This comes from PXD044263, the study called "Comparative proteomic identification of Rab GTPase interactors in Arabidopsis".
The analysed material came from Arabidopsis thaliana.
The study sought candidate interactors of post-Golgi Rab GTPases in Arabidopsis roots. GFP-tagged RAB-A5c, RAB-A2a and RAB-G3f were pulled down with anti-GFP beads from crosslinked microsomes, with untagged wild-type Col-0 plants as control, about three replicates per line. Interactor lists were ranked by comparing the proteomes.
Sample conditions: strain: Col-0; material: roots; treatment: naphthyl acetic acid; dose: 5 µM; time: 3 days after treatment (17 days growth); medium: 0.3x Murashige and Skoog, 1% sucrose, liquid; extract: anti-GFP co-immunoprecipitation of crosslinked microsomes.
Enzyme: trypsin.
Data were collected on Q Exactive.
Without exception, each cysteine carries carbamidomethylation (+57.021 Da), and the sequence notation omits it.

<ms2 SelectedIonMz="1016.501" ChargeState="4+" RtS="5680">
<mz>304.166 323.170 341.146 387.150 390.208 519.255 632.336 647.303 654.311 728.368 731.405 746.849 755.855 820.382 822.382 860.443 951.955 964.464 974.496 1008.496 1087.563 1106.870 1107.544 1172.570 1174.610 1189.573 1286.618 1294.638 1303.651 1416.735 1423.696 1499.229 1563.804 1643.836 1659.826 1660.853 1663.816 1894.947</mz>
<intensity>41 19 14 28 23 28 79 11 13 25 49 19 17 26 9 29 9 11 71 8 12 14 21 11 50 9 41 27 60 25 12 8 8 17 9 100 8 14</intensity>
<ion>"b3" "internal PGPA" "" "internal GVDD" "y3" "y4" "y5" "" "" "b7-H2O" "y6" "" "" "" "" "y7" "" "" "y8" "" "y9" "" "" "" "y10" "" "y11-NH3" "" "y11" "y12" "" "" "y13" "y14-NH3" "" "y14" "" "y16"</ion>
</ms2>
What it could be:
  FVGVDDLPGPAPTQHGSQIDHSFPFLESLNEVLETNR [good]
Modified residues: none; Formula: C181H272N48O59; Observed mass: 4061.975 Da; Residues whose order the peaks leave open: F1-G3, V4-H21, S22-F23, T35-R37